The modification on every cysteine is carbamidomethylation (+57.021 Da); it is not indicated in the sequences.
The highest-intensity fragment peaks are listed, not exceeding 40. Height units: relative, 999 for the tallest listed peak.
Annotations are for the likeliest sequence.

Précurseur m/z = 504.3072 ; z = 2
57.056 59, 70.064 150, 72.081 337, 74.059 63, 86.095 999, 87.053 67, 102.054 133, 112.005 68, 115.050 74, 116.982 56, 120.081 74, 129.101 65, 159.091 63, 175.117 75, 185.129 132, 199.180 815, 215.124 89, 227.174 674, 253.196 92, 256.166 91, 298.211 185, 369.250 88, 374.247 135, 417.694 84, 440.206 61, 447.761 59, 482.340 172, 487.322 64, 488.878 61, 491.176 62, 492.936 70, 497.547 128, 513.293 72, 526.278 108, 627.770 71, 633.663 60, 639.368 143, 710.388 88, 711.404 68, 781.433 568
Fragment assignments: 175.117 y1, 526.278 y4, 639.368 y5, 710.388 y6, 781.433 y7, 447.761 y8^2, 227.174 b2, 298.211 b3, 369.250 b4, 482.340 b5, 199.180 a2, 185.129 int LA, 256.166 int LAA, 86.095 immonium L/I, 120.081 immonium F
Call: LLAALFGFR
Probability correct: 0.99
Modified residues: none
Monoisotopic mass: 1006.5964 Da
Explained intensity: 65%
Bond coverage: 6 of 8
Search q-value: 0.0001
Source protein: Uncharacterized protein (HFX_0114, I3R0U6)
Location: 126-134
Species: Haloferax mediterranei
Neutral mass: 1006.600 Da

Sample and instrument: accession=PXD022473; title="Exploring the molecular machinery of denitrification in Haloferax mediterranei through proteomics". The sample under study is from Haloferax mediterranei ATCC 33500. For digestion, trypsin was used. Fragmentation: CID.